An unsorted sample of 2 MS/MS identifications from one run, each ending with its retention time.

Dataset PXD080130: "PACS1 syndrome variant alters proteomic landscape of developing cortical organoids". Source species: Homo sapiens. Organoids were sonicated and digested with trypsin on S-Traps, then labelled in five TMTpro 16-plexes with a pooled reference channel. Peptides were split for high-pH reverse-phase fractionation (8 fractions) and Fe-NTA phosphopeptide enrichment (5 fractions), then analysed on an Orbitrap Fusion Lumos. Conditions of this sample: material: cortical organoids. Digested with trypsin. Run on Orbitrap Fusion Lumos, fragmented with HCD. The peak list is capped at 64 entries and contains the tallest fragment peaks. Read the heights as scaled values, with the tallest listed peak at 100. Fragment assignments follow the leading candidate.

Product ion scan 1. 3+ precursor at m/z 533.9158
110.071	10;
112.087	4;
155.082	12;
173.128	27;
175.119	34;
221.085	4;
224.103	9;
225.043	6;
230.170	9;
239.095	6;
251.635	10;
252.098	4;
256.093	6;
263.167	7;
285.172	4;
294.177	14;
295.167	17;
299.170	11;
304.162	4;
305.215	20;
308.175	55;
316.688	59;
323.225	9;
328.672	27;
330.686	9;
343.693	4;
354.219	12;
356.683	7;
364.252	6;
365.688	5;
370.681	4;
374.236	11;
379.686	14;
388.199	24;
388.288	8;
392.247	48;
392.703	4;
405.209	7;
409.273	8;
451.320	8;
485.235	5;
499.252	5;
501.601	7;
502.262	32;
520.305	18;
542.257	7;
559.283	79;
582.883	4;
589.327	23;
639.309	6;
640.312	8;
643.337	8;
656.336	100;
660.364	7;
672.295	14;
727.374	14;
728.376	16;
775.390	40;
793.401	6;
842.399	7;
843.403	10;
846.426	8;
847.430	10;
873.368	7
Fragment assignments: 175.119 = y1 +R; 304.162 = y2 +E; 405.209 = y3 +T; 502.262 = y4 +P; 251.635 = y4++; 559.283 = y5 +G; 656.336 = y6 +P; 328.672 = y6++; 727.374 = y7 +A; 842.399 = y8 +D; 392.247 = b1 +(+304.21)-S; 520.305 = b2 +Q; 873.368 = b5 +S(+79.97)AD; 485.235 = y4-NH3; 542.257 = y5-NH3; 639.309 = y6-NH3; 589.327 = b3-H3PO4; 660.364 = b4-H3PO4; 775.390 = b5-H3PO4; 846.426 = b6-H3PO4; 364.252 = a1; 155.082 = int. PG; 112.087 = immonium R-NH3; 305.215 = cleaved tag
Best candidate: (+304.21)-SQS(+79.97)ADAPGPTER
Chance of being right: 99%
Eluted at 35.2 min

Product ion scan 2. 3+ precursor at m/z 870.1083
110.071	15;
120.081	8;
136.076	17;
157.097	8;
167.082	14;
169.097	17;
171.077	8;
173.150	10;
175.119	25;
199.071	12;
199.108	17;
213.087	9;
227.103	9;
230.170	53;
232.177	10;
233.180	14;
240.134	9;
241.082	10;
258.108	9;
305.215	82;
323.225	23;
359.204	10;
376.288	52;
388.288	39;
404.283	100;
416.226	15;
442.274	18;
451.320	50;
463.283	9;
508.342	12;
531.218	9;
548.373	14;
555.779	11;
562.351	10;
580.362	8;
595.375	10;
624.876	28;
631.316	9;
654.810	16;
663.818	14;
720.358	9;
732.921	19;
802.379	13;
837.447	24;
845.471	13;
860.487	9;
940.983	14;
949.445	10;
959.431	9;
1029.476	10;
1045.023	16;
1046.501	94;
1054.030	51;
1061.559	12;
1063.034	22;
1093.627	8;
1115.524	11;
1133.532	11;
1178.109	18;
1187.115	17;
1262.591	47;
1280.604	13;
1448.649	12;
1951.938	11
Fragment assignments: 175.119 = y1 +R; 359.204 = y3 +PS; 416.226 = y4 +G; 631.316 = y6 +SQ; 802.379 = y8 +GN; 949.445 = y9 +F; 1046.501 = y10 +P; 404.283 = b1 +(+304.21)-V; 624.876 = b6++; 1029.476 = y10-NH3; 1115.524 = y11-H3PO4; 1262.591 = y12-H3PO4; 1448.649 = y14-H3PO4; 940.983 = y15-H3PO4++; 1054.030 = y17-H3PO4++; 732.921 = b8-H3PO4++; 376.288 = a1; 837.447 = prec-H3PO4+++; 199.108 = int. PE-CO; 227.103 = int. PE; 562.351 = int. EK(+304.21); 845.471 = int. PEK(+304.21)AD; 120.081 = immonium F; 305.215 = cleaved tag
Best candidate: (+304.21)-VPEK(+304.21)ADFS(+79.97)PFGNSQGPSR
Chance of being right: 99%
Eluted at 104.6 min